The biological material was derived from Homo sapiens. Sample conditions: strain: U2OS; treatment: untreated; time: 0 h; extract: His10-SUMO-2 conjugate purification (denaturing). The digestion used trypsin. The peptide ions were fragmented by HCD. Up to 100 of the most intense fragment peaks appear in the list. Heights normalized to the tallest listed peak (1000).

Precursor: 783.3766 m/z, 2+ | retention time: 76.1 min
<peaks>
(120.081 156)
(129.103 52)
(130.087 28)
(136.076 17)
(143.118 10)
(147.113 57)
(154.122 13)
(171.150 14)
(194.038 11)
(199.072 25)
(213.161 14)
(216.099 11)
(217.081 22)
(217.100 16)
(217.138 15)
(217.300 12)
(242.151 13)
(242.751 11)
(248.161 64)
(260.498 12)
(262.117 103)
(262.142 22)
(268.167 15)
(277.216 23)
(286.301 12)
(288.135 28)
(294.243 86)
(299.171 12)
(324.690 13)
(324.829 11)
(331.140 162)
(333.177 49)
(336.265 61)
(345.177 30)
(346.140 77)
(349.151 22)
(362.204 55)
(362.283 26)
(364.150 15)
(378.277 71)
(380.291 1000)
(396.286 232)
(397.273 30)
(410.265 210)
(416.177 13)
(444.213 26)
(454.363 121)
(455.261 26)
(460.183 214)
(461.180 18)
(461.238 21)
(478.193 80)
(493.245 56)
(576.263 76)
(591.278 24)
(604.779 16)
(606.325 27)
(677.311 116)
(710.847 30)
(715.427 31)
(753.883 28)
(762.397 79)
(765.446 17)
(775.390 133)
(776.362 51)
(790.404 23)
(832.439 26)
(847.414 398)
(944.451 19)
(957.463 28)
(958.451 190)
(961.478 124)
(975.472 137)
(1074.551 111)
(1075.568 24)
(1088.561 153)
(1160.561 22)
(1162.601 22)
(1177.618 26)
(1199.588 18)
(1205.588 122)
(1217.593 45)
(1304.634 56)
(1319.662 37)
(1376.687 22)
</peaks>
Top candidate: (carb)-AFSEIQGLTDQADK
Assignment confidence: very strong
Competing matches: none close
Modifications: carbamylation on the N-terminus
Chemical formula: C66H104N18O26
Calculated mass: 1564.7369 Da
Share of listed intensity explained: 41%
Bonds covered: 12 of 13
Protein's organism: Homo sapiens
Neutral mass: 1564.739 Da
Residues the ladder does not order: A1-F2
Annotation: imm(F) (120.081); y1-H2O (129.103); y1-NH3 (130.087); y1 (147.113); b2 (262.117); y2 (262.142); int(IQG) (299.171); b3-H2O (331.140); y3 (333.177); int(FSE-H2O) (346.140); b3 (349.151); int(FSE) (364.150); int(TDQA) (416.177); y4-NH3 (444.213); b4-H2O (460.183); y4 (461.238); b4 (478.193); y5 (576.263); b5 (591.278); y6 (677.311); b7 (776.362); y7 (790.404); y8 (847.414); y9-H2O (957.463); y9-NH3 (958.451); y9 (975.472); y10 (1088.561); y11-H2O (1199.588); y11 (1217.593)